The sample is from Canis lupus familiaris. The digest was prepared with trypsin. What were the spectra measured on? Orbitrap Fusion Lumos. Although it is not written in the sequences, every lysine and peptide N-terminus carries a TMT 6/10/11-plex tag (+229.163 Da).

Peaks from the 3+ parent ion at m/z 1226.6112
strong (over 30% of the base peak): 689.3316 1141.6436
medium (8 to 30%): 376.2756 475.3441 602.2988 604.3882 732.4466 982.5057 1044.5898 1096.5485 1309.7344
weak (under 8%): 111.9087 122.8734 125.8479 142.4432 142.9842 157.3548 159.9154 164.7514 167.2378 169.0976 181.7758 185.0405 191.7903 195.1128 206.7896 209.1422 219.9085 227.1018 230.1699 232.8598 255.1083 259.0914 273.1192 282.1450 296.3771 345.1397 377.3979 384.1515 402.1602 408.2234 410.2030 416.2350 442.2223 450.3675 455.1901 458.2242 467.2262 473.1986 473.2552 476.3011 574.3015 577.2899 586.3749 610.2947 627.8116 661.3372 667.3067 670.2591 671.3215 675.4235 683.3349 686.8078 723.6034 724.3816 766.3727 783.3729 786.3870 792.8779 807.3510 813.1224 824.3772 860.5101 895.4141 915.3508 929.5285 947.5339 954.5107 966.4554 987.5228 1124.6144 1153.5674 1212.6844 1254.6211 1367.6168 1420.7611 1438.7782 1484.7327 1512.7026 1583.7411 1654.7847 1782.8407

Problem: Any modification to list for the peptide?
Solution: None.

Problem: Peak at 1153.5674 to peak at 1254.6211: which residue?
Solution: With a residue mass of 101.0477, threonine (T) matches the gap of 101.0537.

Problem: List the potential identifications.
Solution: GEGESPPVNGTEEAAGATGDAIEPAPPSQGAEVK, probability 99%

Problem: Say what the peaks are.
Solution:
- 169.0976: PA internal
- 195.1128: PP internal
- 227.1018: EP internal
- 230.1699: whole tag
- 255.1083: NGT-18 internal
- 259.0914: EE internal
- 273.1192: NGT internal
- 282.1450: SPP internal
- 345.1397: ATGD internal
- 376.2756: y1
- 402.1602: NGTE internal
- 408.2234: PPVN internal
- 410.2030: PPSQ internal
- 416.2350: b2
- 467.2262: PPSQG internal
- 473.2552: b3
- 475.3441: y2
- 574.3015: a4
- 586.3749: y3-18
- 602.2988: b4
- 604.3882: y3
- 661.3372: a5
- 671.3215: b5-18
- 675.4235: y4
- 689.3316: b5
- 732.4466: y5
- 786.3870: b6
- 860.5101: y6
- 929.5285: y7-18
- 947.5339: y7
- 954.5107: a8
- 982.5057: b8
- 1044.5898: y8
- 1096.5485: b9
- 1124.6144: y9-17
- 1141.6436: y9
- 1153.5674: b10
- 1212.6844: y10
- 1254.6211: b11
- 1309.7344: y11
- 1420.7611: y12-18
- 1438.7782: y12
- 1512.7026: b13
- 1583.7411: b14
- 1654.7847: b15
- 1782.8407: b17

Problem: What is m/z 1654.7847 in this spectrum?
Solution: At m/z 1654.7847: b15, corresponding to the first 15 residues (GEGESPPVNGTEEAA), charge 1+.

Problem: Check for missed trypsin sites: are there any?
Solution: None were missed.

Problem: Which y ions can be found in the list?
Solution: y1, y2, y3, y4, y5, y6, y7, y8, y9, y10, y11 and y12.